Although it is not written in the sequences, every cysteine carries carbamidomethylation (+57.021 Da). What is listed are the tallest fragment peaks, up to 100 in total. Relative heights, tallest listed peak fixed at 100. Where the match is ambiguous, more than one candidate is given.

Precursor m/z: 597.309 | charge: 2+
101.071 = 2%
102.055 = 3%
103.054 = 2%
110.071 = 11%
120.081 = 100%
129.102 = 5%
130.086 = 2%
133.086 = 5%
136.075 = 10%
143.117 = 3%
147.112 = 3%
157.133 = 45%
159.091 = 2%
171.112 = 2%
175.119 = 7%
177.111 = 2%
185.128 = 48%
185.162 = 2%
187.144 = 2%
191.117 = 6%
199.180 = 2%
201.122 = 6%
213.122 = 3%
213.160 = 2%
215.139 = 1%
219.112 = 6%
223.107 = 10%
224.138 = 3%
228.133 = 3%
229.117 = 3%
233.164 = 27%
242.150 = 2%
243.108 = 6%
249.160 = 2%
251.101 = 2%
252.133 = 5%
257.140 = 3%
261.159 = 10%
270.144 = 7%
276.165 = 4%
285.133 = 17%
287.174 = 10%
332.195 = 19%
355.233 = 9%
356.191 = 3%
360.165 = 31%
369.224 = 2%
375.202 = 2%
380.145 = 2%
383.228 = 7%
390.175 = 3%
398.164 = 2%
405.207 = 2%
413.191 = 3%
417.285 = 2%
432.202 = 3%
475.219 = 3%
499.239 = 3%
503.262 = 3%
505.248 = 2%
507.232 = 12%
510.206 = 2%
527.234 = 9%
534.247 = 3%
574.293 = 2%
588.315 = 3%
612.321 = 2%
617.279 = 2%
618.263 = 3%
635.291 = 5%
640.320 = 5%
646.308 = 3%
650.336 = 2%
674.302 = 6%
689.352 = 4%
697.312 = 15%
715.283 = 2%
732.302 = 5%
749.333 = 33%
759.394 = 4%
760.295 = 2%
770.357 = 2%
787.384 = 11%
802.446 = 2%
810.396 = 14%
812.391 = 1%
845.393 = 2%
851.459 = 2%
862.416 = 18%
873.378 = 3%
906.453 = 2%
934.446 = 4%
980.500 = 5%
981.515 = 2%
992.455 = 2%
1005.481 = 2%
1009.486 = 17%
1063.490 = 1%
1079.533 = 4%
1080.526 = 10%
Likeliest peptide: LAFLNQFHFG - 0.99
Formula: C59H80N14O13
Theoretical neutral mass: 1192.6029 Da
Explained intensity: 66%
Cleavages seen: 8 of 9
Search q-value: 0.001
Protein match: V-type proton ATPase subunit d 1 (ATP6V0D1, P61421)
Position in protein: 304-313
Protein's organism: Homo sapiens
Measured neutral mass: 1192.603 Da
Residues the ladder does not order: F9-G10
Marked peaks: {"101.071": "Imm-Q", "110.071": "Imm-H", "120.081": "Imm-F", "157.133": "a2", "185.128": "b2", "191.117": "internal-AF-CO", "219.112": "internal-AF", "223.107": "y2", "228.133": "internal-LN", "233.164": "internal-FL-CO", "243.108": "internal-NQ", "257.140": "internal-FH-CO", "261.159": "internal-FL", "285.133": "internal-FH", "332.195": "b3", "356.191": "internal-LNQ", "360.165": "y3", "375.202": "internal-FLN", "390.175": "internal-NQF", "413.191": "internal-QFH", "432.202": "internal-FHF", "503.262": "internal-FLNQ", "505.248": "y8^2+", "507.232": "y4", "527.234": "internal-NQFH", "618.263": "y5-NH3", "635.291": "y5", "732.302": "y6-NH3", "749.333": "y6", "845.393": "y7-NH3", "862.416": "y7", "992.455": "y8-NH3", "1009.486": "y8", "1063.490": "y9-NH3", "1080.526": "y9"}

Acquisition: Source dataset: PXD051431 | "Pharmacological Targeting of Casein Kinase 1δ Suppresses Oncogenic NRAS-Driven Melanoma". Derived from Homo sapiens. For digestion, trypsin was used. Instrument and fragmentation method: Q Exactive, HCD.